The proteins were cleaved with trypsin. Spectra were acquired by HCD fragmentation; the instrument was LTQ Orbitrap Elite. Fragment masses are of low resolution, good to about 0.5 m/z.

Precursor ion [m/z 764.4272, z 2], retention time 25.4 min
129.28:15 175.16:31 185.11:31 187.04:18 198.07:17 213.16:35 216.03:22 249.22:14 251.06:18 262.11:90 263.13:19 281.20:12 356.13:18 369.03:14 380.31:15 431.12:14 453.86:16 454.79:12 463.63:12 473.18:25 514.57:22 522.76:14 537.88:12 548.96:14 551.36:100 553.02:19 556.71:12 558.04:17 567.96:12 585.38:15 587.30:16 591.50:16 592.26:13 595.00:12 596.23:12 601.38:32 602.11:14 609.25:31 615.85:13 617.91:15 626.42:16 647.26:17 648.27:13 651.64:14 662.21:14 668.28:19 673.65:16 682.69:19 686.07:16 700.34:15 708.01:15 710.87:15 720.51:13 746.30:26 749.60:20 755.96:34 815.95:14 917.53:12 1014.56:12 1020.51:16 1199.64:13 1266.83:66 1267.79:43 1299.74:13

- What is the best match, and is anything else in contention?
  IVVDSSGRIPIESR
Confidence: 99%

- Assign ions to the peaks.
  175.16: y_1
185.11: a_2
213.16: b_2
262.11: y_2
551.36: y_10²⁺
601.38: y_5 or b_6
609.25: y_11²⁺
708.01: y_13²⁺
1014.56: y_9
1199.64: y_11-NH3
1266.83: b_12
1267.79: b_12 13C

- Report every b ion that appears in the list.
  b2 and b12.

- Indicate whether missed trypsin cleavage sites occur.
  Missed cleavages: 1; C-terminal to R8.

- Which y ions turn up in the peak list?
  y1, y2, y9, y10, y11 and y13.